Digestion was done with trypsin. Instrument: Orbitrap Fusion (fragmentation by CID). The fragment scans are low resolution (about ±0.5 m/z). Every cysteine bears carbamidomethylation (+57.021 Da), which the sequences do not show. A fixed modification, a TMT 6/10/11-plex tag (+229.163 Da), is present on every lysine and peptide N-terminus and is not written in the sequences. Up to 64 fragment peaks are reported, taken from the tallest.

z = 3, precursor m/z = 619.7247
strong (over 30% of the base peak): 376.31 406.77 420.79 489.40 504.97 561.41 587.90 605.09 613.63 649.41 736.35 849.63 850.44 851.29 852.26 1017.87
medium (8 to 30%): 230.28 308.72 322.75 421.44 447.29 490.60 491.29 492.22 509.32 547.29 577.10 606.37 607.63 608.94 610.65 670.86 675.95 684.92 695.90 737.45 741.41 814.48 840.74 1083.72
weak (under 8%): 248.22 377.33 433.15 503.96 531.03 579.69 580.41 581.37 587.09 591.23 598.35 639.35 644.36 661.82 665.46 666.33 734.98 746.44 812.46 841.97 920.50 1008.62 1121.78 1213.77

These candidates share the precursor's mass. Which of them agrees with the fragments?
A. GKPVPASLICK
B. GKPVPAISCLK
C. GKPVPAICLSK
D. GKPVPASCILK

B, namely GKPVPAISCLK. b and y ions matched: 17 for A, 21 for B, 17 for C and 16 for D.

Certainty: almost certain, 99%
Matched peaks:
  322.75 b2++
  376.31 y1
  377.33 y1 iso1
  420.79 b4++
  489.40 y2
  504.97 b6++
  509.32 y7++
  561.41 b7++
  598.35 y9-H2O++
  605.09 b8++
  607.63 y9++
  644.36 b2
  649.41 y3
  675.95 b9-H2O++
  684.92 b9++
  736.35 y4
  737.45 y4 iso1
  741.41 b3 or b10++
  840.74 b4
  849.63 y5
  920.50 y6
  1008.62 b6
  1017.87 y7
  1121.78 b7
  1213.77 y9